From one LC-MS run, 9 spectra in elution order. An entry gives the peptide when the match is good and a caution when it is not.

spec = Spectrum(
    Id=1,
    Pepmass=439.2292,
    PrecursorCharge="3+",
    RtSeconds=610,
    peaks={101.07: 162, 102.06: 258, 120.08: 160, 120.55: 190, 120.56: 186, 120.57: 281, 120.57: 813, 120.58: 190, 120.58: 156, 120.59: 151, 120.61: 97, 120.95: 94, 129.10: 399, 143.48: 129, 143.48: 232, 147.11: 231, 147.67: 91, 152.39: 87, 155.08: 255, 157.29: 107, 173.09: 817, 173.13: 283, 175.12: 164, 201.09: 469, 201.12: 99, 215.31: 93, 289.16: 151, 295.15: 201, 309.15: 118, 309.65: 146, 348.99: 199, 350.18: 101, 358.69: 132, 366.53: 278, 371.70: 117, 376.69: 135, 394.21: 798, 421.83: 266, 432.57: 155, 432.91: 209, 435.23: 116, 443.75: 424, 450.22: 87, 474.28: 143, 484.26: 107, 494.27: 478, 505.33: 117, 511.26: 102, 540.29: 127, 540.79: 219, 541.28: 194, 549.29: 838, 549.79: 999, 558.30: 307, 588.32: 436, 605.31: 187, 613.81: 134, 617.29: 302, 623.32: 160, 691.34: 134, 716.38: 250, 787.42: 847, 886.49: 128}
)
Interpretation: AEQTVAQNK(cam)NR
Estimated probability: 90%
Monoisotopic mass: 1314.6640 Da
Matched intensity: 53%
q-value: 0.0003
Neutral mass: 1314.666 Da
Annotation:
  101.07 imm Q
  102.06 imm E
  173.09 a2
  173.13 internal TV-CO
  175.12 y1
  201.09 b2
  201.12 internal TV
  289.16 y2
  350.18 y5-NH3²⁺
  358.69 y5²⁺
  394.21 y6²⁺
  435.23 y7-NH3²⁺
  443.75 y7²⁺
  474.28 y3
  494.27 y8²⁺
  549.29 y9-H2O²⁺
  549.79 y9-NH3²⁺
  558.30 y9²⁺
  588.32 y4
  613.81 y10-H2O²⁺
  716.38 y5
  787.42 y6
  886.49 y7

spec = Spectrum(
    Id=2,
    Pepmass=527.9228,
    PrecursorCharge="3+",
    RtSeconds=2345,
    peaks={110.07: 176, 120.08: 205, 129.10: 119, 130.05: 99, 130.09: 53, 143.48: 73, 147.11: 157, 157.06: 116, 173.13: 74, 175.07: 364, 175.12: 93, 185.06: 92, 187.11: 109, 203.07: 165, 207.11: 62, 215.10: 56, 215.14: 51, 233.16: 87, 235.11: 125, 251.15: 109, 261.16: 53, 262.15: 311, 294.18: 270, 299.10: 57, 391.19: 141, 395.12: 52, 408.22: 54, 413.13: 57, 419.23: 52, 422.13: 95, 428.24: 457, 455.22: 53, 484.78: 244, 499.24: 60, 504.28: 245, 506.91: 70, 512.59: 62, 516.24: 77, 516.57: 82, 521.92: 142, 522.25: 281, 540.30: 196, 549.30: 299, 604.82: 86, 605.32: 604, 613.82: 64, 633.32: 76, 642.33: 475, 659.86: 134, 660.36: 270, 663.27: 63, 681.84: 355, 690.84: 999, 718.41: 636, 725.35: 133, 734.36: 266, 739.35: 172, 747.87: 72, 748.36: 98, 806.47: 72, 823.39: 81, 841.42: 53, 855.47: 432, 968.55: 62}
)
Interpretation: DSNGE(-h2o)EIHLTLESR
Estimated probability: 30%
Not ruled out: DSNGEE(-h2o)IHLTLESR, 30%; DS(-h2o)NGEEIHLTLESR, 15%; D(-h2o)SNGEEIHLTLESR, 10%
Too few site-determining ions to place the modification firmly.
Neutral mass: 1580.747 Da
Annotation (best match):
  110.07 imm H
  175.07 a2
  175.12 y1
  185.06 b2-H2O
  203.07 b2
  215.14 internal LT
  251.15 internal IH
  262.15 y2
  299.10 b3-H2O
  391.19 y3
  419.23 y7-H2O²⁺
  428.24 y7²⁺
  484.78 y8²⁺
  504.28 y4
  521.92 parent-H2O³⁺
  522.25 parent-NH3³⁺
  540.30 y9-H2O²⁺
  549.30 y9²⁺
  604.82 y10²⁺
  605.32 y5
  633.32 y11²⁺
  681.84 y12-NH3²⁺
  718.41 y6
  725.35 y13-NH3²⁺
  855.47 y7
  968.55 y8

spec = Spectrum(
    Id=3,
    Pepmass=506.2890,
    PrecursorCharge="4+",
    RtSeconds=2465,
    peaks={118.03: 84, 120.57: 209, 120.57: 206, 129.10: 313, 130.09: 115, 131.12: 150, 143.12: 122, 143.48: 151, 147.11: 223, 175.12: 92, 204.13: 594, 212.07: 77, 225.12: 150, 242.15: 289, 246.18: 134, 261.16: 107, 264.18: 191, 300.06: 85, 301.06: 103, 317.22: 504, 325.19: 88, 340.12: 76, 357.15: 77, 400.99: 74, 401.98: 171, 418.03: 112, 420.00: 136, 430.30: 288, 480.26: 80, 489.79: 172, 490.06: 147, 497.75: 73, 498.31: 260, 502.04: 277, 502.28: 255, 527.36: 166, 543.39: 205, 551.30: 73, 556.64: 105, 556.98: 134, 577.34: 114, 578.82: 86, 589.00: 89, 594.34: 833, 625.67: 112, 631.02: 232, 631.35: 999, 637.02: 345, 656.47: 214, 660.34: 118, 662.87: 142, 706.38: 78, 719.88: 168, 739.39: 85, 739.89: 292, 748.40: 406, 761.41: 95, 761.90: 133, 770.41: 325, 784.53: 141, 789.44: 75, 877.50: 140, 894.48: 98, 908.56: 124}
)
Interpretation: unassigned
Neutral mass: 2021.127 Da

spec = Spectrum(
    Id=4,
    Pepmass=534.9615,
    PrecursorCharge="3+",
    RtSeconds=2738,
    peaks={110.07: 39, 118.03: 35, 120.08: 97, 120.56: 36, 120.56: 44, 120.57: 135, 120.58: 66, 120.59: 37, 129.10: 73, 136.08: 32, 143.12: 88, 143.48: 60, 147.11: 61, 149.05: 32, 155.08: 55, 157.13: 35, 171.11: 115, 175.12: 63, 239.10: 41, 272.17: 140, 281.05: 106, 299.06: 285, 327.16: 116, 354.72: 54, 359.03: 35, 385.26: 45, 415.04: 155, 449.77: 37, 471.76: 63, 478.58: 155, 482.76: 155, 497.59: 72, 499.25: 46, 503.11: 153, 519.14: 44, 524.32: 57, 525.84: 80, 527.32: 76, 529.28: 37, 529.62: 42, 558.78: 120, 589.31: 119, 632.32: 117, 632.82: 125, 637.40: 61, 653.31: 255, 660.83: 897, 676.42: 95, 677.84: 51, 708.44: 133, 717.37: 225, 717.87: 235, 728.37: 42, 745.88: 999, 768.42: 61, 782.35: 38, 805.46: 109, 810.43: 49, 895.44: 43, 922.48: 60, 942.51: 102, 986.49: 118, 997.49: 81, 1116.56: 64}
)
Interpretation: NKPALIALEPM(ox)YAR
Estimated probability: 80%
Neutral mass: 1601.863 Da
Annotation:
  136.08 imm Y
  175.12 y1
  327.16 y5²⁺
  354.72 b7²⁺
  524.32 b5
  529.28 parent-NH3³⁺
  529.62 parent-NH3³⁺ isotope
  589.31 y5-CH4SO
  637.40 b6
  653.31 y5
  708.44 b7
  782.35 y6
  895.44 y7

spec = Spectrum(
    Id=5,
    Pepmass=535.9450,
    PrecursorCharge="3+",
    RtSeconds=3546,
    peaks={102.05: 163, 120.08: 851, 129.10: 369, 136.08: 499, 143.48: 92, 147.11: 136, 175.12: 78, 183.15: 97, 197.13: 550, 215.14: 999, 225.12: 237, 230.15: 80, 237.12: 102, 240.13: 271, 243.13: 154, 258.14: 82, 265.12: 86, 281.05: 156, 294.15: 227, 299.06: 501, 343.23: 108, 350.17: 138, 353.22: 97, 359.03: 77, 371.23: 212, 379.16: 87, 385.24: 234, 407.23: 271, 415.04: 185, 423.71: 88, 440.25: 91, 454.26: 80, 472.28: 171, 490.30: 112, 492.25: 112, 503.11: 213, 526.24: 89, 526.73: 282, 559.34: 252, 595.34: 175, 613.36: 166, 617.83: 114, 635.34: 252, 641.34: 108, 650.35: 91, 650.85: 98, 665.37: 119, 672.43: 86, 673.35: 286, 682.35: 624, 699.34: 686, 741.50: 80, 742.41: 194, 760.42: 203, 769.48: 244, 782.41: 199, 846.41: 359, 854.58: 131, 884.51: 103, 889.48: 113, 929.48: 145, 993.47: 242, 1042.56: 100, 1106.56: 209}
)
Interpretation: (ac)-SIEKLFFYEIM(ox)K
Estimated probability: 85%
Monoisotopic mass: 1604.8160 Da
Matched intensity: 68%
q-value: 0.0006
Neutral mass: 1604.813 Da
Annotation:
  102.05 a1
  120.08 imm F
  129.10 y1-H2O
  136.08 imm Y
  147.11 y1
  215.14 a2
  225.12 b2-H2O
  230.15 y2-CH4SO
  240.13 internal EK-H2O
  243.13 b2
  258.14 internal EK
  294.15 y2
  343.23 y3-CH4SO
  350.17 y5²⁺
  353.22 internal IEK-H2O
  371.23 internal IEK
  407.23 y3
  423.71 y6²⁺
  472.28 y4-CH4SO
  595.34 b5-H2O
  613.36 b5
  617.83 y9²⁺
  635.34 y5-CH4SO
  650.35 y10-CH4SO²⁺
  650.85 y10-CH4SO²⁺ isotope
  673.35 y10-H2O²⁺
  682.35 y10²⁺
  699.34 y5
  742.41 b6-H2O
  760.42 b6
  782.41 y6-CH4SO
  846.41 y6
  889.48 b7-H2O
  929.48 y7-CH4SO
  993.47 y7
  1042.56 y8-CH4SO
  1106.56 y8

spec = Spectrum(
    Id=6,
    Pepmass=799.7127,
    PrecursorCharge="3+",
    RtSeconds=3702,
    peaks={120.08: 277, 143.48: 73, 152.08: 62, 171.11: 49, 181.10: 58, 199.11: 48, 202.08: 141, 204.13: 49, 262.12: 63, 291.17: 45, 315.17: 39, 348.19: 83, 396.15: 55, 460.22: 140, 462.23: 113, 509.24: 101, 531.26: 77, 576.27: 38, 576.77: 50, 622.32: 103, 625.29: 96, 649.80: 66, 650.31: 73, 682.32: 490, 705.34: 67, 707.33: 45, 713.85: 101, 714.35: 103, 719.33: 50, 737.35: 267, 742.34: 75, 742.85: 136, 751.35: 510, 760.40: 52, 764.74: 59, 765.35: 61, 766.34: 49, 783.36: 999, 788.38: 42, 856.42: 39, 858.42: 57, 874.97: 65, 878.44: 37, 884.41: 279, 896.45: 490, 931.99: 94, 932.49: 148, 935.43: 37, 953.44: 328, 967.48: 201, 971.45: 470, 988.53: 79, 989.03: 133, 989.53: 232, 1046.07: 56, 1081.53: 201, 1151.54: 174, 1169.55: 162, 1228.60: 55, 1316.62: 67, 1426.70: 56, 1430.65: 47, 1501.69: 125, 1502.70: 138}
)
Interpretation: not identified
Neutral mass: 2396.116 Da

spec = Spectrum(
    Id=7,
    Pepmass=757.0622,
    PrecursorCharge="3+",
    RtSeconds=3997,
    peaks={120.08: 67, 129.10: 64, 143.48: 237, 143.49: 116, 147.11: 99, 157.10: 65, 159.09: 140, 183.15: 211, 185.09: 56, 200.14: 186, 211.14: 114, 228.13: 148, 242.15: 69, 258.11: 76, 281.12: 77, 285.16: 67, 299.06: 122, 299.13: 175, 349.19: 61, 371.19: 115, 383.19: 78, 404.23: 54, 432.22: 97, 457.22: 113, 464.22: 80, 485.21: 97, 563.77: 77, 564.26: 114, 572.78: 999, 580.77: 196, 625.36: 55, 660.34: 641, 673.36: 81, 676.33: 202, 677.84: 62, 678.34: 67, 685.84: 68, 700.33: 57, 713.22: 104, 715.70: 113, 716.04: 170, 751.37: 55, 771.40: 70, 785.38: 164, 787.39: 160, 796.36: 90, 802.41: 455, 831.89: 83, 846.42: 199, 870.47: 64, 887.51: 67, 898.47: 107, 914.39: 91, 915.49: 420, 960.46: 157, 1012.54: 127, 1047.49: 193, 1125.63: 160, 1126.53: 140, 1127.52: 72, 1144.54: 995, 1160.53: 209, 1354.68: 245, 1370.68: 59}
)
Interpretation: (cam)-GLGFLQEIPIPSNWPVDAMK
Estimated probability: 55%
Neutral mass: 2268.165 Da
Annotation:
  120.08 imm F
  129.10 y1-H2O
  147.11 y1
  157.10 internal PS-CO
  159.09 imm W
  183.15 internal IP-CO
  185.09 internal PS
  200.14 a2
  211.14 internal IP
  228.13 b2
  242.15 internal LQ
  258.11 internal QE
  281.12 internal PSN-H2O
  285.16 b3
  299.13 internal PSN
  349.19 y3
  371.19 internal LQE
  383.19 internal PVDA
  404.23 a4
  432.22 b4
  464.22 y4
  485.21 internal PSNW
  563.77 y10-H2O²⁺
  564.26 y10-NH3²⁺
  572.78 y10²⁺
  660.34 y6
  673.36 b6
  677.84 y12²⁺
  678.34 y12²⁺ isotope
  785.38 b7-NH3
  802.41 b7
  846.42 y7
  898.47 b8-NH3
  915.49 b8
  960.46 y8
  1012.54 b9
  1047.49 y9
  1125.63 b10
  1126.53 y10-H2O
  1127.52 y10-NH3
  1144.54 y10
  1354.68 y12

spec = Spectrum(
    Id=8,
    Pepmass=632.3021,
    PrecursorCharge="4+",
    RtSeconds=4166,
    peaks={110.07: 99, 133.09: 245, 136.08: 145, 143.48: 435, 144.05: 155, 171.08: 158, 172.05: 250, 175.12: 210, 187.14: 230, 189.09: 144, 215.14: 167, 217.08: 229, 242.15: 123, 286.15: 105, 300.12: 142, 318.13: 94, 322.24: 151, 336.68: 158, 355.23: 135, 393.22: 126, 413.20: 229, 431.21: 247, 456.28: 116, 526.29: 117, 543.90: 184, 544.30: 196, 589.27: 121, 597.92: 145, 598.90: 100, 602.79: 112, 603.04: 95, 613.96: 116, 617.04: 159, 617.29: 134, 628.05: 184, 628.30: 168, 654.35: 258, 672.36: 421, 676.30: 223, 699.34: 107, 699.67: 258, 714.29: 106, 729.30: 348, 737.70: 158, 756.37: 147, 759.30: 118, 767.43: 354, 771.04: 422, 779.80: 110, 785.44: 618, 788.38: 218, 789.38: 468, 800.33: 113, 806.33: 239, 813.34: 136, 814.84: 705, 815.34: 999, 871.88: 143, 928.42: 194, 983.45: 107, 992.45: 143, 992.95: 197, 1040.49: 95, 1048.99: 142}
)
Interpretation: TDTIIQLLPEFLYHLSNGNER, carrying an iron(III) ion in place of three protons (+52.911 Da) at an undetermined site
Estimated probability: 90%
Neutral mass: 2525.179 Da
Annotation:
  110.07 imm H
  136.08 imm Y
  175.12 y1
  187.14 internal TI-CO
  189.09 a2
  215.14 internal TI
  217.08 b2
  242.15 internal IQ
  286.15 y2-H2O
  300.12 b3-H2O
  318.13 b3
  355.23 internal IIQ
  413.20 b4-H2O
  431.21 b4
  456.28 internal TIIQ
  526.29 b5-H2O
  544.30 b5
  589.27 y5
  654.35 b6-H2O
  672.36 b6
  676.30 y6
  767.43 b7-H2O
  785.44 b7
  789.38 y7
  806.33 y13-NH3²⁺
  814.84 y13²⁺
  815.34 y13²⁺ isotope

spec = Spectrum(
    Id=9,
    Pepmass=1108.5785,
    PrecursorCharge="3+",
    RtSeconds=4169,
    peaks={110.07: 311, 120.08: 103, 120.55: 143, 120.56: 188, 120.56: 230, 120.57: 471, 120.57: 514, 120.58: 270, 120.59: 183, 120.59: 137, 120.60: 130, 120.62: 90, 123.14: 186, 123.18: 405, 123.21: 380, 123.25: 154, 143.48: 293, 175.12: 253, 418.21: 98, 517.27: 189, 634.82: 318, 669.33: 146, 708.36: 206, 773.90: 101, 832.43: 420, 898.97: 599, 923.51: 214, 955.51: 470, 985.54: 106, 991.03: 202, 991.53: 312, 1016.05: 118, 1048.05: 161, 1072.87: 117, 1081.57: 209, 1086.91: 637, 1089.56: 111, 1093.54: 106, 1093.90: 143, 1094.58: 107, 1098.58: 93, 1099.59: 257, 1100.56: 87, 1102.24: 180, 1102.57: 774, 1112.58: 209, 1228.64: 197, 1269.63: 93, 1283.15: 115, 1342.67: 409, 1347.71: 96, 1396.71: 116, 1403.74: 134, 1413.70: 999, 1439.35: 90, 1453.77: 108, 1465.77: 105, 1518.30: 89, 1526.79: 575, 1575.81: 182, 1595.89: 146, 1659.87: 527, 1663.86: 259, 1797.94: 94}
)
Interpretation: unassigned
Neutral mass: 3322.714 Da

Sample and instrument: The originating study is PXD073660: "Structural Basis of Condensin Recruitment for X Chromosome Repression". The sample was prepared from Caenorhabditis elegans. Recorded for this sample: treatment: BS3 cross-linking; dose: 0.5 mM BS3; extract: in-gel trypsin digest of cross-linked bands. Protease for the digest: trypsin. Instrument of acquisition: Orbitrap Ascend.